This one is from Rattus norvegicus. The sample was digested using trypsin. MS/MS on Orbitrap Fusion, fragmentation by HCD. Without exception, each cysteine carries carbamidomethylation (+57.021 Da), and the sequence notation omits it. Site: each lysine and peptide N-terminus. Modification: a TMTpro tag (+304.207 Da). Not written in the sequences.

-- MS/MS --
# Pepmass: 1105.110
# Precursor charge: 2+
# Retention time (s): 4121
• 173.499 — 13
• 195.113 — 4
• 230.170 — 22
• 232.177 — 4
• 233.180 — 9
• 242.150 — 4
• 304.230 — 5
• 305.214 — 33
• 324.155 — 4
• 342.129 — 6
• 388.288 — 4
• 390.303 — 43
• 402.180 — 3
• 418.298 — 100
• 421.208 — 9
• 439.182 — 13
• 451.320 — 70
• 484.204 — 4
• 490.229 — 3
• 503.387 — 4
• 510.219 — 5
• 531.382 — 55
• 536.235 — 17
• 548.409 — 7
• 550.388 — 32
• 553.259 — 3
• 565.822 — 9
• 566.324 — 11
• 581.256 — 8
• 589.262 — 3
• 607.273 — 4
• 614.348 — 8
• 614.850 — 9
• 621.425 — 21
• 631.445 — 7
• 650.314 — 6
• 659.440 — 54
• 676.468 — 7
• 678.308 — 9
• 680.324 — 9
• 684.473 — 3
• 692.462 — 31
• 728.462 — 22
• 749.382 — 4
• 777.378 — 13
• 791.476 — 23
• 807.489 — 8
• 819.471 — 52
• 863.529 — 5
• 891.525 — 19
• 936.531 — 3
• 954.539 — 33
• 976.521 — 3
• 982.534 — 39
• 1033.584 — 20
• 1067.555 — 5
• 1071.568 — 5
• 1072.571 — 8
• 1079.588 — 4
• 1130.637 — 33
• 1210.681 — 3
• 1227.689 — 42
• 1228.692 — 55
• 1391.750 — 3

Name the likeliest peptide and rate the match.
LLQCYPPPEDAAVK
Probability correct: 0.99

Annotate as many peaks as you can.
{"b1": 418.298, "y1": 451.320, "y9 13C": 1228.692, "b2": 531.382, "b3": 659.440, "b4": 819.471, "a1": 390.303, "y9": 1227.689, "b5": 982.534, "y8": 1130.637, "cleaved tag": 305.214, "a5": 954.539, "y2": 550.388, "y4": 692.462, "a4": 791.476, "y3": 621.425, "y7": 1033.584, "internal PPPED": 536.235, "internal PPED": 439.182, "y8++ 13C": 566.324, "y8++": 565.822, "y9++ 13C": 614.850, "internal PPPE": 421.208, "y5": 807.489, "internal PPEDAA": 581.256, "y9++": 614.348, "a3": 631.445, "internal PED": 342.129, "internal PPEDA": 510.219, "internal PPPEDA": 607.273, "internal PPE": 324.155, "b6": 1079.588, "internal PP": 195.113, "a2": 503.387, "internal LQ": 242.150, "internal PEDAA": 484.204, "internal LQC": 402.180, "y6": 936.531}